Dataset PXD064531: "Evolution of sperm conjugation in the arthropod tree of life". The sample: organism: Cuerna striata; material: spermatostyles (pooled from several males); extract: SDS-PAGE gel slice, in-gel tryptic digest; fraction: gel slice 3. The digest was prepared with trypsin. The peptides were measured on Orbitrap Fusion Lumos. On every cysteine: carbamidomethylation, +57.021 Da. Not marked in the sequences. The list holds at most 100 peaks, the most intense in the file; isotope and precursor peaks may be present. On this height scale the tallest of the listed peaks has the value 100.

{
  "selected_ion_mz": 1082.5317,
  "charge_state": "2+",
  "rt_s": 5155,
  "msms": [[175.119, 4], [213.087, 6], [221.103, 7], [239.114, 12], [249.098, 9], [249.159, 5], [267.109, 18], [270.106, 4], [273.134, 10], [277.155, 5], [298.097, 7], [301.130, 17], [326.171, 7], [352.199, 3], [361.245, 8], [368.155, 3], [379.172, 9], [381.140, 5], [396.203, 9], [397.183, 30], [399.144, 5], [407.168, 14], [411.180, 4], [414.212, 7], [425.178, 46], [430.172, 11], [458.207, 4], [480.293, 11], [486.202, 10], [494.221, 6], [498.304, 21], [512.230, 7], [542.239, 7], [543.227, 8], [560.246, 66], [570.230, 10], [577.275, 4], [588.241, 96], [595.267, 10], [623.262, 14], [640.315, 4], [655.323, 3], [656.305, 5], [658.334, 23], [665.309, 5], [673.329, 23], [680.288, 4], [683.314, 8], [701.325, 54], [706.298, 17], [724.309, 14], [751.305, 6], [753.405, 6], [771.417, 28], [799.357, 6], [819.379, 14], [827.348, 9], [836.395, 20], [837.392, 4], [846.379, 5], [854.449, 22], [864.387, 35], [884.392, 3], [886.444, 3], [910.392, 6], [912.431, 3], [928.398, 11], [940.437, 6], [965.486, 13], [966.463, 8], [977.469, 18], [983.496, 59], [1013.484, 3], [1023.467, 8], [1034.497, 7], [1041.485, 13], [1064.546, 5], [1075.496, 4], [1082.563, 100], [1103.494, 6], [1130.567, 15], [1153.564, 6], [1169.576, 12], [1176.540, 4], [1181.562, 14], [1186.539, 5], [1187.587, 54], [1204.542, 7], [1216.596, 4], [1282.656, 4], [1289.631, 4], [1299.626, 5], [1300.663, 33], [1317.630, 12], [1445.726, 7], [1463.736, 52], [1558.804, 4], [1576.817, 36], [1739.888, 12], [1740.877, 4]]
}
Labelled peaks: y3 +TLK 361.245, y4 +H 498.304, y5 +C 658.334, y6 +L 771.417, y7 +D 886.444, y8 +P 983.496, y9 +F 1130.567, y10 +G 1187.587, y11 +I 1300.663, y12 +Y 1463.736, y13 +I 1576.817, y14 +Y 1739.888, b4 425.178, b5 +Y 588.241, b6 +I 701.325, b7 +Y 864.387, b8 +I 977.469, b9 +G 1034.497, b10 +F 1181.562, y4-H2O 480.293, y6-H2O 753.405, y8-H2O 965.486, y8-NH3 966.463, y10-H2O 1169.576, y11-H2O 1282.656, y12-H2O 1445.726, y13-H2O 1558.804, b3-H2O 270.106, b4-H2O 407.168, b5-H2O 570.230, b6-H2O 683.314, b7-H2O 846.379, a4 397.183, a5 560.246, a6 673.329, a7 836.395, a10 1153.564, int(PD) 213.087, int(HT-H2O) 221.103, int(HT) 239.114, int(EH-H2O) 249.098, int(YI-CO) 249.159, int(EH) 267.109, int(HY-CO) 273.134, int(YI) 277.155, int(CH) 298.097, int(HY) 301.130, int(PDL) 326.171, int(HTL) 352.199, int(TEH) 368.155, int(CHT) 399.144, int(LCH) 411.180, int(HYI) 414.212, int(EHY) 430.172, int(PDLC) 486.202, int(LCHT) 512.230, int(HYIY) 577.275, int(PDLCH) 623.262, int(PDLCHT) 724.309, a7 isotope 837.392, y14 isotope 1740.877
Rank 1: GTEHYIYIGFPDLCHTLK
Estimated confidence: 99%
Theoretical neutral mass: 2163.0459 Da